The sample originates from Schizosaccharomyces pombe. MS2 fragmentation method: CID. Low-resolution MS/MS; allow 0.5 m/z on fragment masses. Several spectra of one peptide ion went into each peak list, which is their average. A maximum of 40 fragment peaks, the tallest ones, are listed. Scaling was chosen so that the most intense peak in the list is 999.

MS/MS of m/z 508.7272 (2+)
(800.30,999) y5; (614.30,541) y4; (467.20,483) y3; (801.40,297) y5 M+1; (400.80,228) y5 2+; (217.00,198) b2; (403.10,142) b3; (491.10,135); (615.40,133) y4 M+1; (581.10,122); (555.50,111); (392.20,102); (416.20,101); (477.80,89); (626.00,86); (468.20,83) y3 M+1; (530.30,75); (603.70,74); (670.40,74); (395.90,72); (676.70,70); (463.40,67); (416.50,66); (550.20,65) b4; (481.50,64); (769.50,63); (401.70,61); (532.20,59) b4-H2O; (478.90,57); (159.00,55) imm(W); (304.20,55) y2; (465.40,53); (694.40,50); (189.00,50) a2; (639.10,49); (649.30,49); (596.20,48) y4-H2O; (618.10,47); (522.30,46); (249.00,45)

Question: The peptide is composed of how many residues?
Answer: 7 amino acid residues.

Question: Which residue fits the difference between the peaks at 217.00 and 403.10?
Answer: Gap of 186.10 observed, consistent with residue mass 186.08 for tryptophan (W).

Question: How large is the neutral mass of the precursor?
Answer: Take the m/z, subtract 1.00728, multiply what remains by 2, and you get 1015.440 Da.

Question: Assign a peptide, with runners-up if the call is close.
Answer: TDWFYER
Estimated confidence: good

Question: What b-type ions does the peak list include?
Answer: b2, b3 and b4.

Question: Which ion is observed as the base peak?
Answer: The annotation at m/z 800.30 is y5, which stands for the last 5 residues (WFYER), charge 1+.

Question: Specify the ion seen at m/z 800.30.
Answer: The signal at m/z 800.30 is annotated y5: the last 5 residues (WFYER), charge 1+.

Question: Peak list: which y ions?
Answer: y2, y3, y4 and y5.